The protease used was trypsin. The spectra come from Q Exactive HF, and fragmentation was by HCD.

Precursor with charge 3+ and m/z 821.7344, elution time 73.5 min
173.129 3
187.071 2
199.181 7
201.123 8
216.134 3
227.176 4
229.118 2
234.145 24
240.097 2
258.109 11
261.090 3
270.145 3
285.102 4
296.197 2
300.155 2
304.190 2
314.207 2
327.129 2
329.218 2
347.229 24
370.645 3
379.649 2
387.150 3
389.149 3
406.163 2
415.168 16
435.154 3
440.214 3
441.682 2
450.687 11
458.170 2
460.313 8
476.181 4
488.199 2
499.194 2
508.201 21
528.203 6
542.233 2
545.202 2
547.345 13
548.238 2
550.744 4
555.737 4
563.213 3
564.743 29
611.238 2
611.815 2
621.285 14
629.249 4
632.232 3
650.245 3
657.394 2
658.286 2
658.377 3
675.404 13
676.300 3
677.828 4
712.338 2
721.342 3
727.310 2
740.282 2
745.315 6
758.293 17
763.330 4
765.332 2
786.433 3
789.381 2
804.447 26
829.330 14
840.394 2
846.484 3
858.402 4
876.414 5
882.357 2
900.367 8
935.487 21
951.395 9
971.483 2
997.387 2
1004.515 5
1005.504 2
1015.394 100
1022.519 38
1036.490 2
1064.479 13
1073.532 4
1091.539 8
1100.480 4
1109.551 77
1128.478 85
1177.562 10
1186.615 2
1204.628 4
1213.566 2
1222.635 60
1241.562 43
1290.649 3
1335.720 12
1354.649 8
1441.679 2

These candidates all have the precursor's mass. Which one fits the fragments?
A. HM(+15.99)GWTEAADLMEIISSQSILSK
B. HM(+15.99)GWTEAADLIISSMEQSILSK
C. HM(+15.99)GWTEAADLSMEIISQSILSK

Best fit: B
Matched b and y ions stand at 19 for A, 31 for B and 19 for C.

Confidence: high
Matched peaks: {"173.129": "int IS-CO", "187.071": "int AD", "199.181": "int LI-CO", "201.123": "int IS", "216.134": "y2-H2O", "227.176": "int LI", "229.118": "int DL", "234.145": "y2", "240.097": "int EQ-H2O", "258.109": "int EQ", "261.090": "int ME", "285.102": "b2", "296.197": "int IIS-H2O", "300.155": "int ADL", "314.207": "int IIS", "329.218": "y3-H2O", "347.229": "y3", "370.645": "b6-H2O++", "379.649": "b6++", "387.150": "int EAAD", "389.149": "int MEQ", "406.163": "b7-H2O++", "415.168": "b7++", "435.154": "int SSME", "441.682": "b8-H2O++", "450.687": "b8++", "460.313": "y4", "476.181": "int SMEQ", "499.194": "b9-H2O++", "508.201": "b9++", "528.203": "b4", "547.345": "y5", "555.737": "b10-H2O++", "564.743": "b10++", "611.238": "b5-H2O", "611.815": "y11++", "621.285": "b11++", "629.249": "b5", "657.394": "y6-H2O", "658.377": "y6-NH3", "675.404": "y6", "677.828": "b12++", "712.338": "b13-H2O++", "721.342": "b13++", "740.282": "b6-H2O", "758.293": "b6", "765.332": "b7-CH4SO", "786.433": "y7-H2O", "804.447": "y7", "829.330": "b7", "882.357": "b8-H2O", "900.367": "b8", "935.487": "y8", "951.395": "b9-CH4SO", "997.387": "b9-H2O", "1004.515": "y9-H2O", "1015.394": "b9", "1022.519": "y9", "1064.479": "b10-CH4SO", "1091.539": "y10-H2O", "1100.480": "a10", "1109.551": "y10", "1128.478": "b10", "1177.562": "b11-CH4SO", "1204.628": "y11-H2O", "1213.566": "a11", "1222.635": "y11", "1241.562": "b11", "1290.649": "b12-CH4SO", "1335.720": "y12", "1354.649": "b12", "1441.679": "b13"}